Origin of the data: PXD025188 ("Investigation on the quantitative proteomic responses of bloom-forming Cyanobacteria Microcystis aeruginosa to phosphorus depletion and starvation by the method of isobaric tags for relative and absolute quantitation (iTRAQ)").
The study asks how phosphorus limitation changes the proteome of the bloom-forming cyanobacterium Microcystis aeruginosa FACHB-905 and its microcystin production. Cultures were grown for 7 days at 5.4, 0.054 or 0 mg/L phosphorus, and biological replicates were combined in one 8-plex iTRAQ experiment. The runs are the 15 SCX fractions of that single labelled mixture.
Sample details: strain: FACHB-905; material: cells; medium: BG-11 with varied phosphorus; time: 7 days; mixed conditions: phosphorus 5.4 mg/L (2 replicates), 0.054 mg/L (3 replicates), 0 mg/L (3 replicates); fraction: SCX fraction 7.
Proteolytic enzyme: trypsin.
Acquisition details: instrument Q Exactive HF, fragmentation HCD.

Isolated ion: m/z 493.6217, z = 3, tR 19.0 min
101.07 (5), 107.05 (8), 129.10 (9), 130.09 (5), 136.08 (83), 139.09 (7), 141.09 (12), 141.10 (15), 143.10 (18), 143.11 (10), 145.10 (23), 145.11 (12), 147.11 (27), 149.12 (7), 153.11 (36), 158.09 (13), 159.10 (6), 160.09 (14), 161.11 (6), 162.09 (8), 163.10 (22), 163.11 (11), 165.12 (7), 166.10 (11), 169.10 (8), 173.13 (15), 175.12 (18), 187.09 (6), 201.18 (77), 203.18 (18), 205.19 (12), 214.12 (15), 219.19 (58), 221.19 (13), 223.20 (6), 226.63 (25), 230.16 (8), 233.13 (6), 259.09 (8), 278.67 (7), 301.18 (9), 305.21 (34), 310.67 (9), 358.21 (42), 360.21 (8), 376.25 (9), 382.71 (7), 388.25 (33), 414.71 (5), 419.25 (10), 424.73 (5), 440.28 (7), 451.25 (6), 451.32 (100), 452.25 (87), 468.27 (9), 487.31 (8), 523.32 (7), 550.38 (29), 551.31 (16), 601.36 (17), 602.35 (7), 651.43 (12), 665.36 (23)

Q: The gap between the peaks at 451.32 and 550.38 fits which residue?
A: A gap of 99.06 fits valine (V), residue mass 99.07.

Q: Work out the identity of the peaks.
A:
136.08 imm(Y)
305.21 intact tag
451.32 y1
452.25 b1
487.31 b2-CH4SO
523.32 a2
550.38 y2
551.31 b2
601.36 b3-CH4SO
651.43 y3
665.36 b3

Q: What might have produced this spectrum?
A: {"[+304.2054]-M[+15.9949]VNYTVK[+304.2054]": 0.99}

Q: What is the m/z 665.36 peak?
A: The annotation at m/z 665.36 is b3, which stands for the first 3 residues (MVN), charge 1+.